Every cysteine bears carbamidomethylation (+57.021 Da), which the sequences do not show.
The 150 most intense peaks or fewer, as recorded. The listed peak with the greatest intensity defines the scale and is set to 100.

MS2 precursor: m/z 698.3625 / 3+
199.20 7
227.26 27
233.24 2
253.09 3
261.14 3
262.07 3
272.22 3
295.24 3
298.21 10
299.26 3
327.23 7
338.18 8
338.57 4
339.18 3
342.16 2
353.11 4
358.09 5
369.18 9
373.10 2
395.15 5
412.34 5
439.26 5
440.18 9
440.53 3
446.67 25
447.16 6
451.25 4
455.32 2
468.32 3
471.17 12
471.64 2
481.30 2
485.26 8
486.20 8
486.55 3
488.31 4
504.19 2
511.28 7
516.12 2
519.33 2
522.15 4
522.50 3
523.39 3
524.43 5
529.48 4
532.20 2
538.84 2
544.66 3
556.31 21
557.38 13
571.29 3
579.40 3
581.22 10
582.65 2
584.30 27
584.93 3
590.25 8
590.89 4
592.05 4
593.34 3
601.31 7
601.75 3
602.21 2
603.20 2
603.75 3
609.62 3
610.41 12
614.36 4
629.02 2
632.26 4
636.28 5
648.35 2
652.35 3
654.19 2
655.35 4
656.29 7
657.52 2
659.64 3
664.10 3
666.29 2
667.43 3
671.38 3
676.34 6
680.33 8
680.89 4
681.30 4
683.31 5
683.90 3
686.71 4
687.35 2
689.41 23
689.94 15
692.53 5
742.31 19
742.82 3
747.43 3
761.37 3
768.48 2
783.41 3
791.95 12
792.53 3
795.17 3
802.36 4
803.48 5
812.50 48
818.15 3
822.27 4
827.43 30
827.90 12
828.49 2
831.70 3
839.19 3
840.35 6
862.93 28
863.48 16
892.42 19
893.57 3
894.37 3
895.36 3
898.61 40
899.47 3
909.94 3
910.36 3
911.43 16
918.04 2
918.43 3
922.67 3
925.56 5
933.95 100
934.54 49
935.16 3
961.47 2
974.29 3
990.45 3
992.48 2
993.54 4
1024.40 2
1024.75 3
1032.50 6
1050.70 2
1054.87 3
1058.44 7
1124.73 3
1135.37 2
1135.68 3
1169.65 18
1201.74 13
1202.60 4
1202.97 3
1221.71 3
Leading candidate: LLAAAAVPHDELPCIAFER
Estimated confidence: firm
Modifications: only the fixed ones
Chemical formula: C94H149N25O27S
Mass error: -5.7 ppm
Protein: Uroporphyrinogen-III synthase (AB1Y20_010809, A0AB34ISV9)
Protein positions: 57-75
Observed mass: 2092.066 Da
Fragment annotation:
* 451.25 = y3+
* 892.42 = y7+
* 446.67 = y7++
* 742.31 = y12++
* 791.95 = y13++
* 827.43 = y14++
* 862.93 = y15++
* 898.61 = y16++
* 933.95 = y17++
* 227.26 = b2+
* 298.21 = b3+
* 369.18 = b4+
* 440.18 = b5+
* 511.28 = b6+
* 610.41 = b7+
* 1201.74 = b12+
* 689.41 = b8-H2O+
* 199.20 = a2+
* 893.57 = y7+ iso1
* 1202.60 = b12+ iso1

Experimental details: Sample from Prymnesium parvum. Protease: trypsin. Precursors were fragmented using CID; instrument: Orbitrap Fusion. Fragments were measured at unit resolution, so match them within 0.5 m/z.